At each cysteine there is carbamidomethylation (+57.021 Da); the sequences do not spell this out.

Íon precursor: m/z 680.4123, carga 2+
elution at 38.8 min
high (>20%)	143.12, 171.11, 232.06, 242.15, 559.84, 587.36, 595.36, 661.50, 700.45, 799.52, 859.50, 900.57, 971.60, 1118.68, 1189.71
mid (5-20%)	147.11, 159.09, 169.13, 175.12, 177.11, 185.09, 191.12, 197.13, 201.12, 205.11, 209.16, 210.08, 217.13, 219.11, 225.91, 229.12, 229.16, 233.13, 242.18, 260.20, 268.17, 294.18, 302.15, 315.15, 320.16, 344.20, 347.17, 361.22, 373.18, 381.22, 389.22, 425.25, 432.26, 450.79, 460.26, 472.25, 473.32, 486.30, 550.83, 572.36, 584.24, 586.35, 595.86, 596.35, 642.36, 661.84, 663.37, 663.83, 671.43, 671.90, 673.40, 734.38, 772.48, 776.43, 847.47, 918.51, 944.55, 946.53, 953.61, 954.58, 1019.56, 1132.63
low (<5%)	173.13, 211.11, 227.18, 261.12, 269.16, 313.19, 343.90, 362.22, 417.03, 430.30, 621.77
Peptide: GIAFATVINGLKR (0.99)
PTMs: none; Calculated monoisotopic mass: 1358.8034 Da; Precursor error: +4.9 ppm; Matched intensity: 61%; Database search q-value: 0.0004; Observed mass: 1358.810 Da
Matched peaks: 900.57: y8; 971.60: y9; 700.45: y6; 242.15: b3; 143.12: a2; 171.11: b2; 799.52: y7; 1118.68: y10; 587.36: y5; 595.36: y11(2+); 1189.71: y11; 559.84: y10(2+); 175.12: y1; 219.11: int AF; 450.79: y8(2+); 486.30: y9(2+); 191.12: int AF-CO; 361.22: a4; 389.22: b4; 473.32: y4; 432.26: a5; 586.35: y11-H2O(2+); 201.12: int TV; 642.36: b7-H2O; 954.58: y9-NH3; 671.90: p-NH3(2+); 320.16: int FAT; 302.15: int FAT-H2O; 460.26: b5; 550.83: y10-H2O(2+); 173.13: int TV-CO

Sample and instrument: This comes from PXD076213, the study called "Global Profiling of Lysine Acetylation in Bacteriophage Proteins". The digesting enzyme was trypsin. Mass spectrometer Q Exactive HF, fragmentation HCD.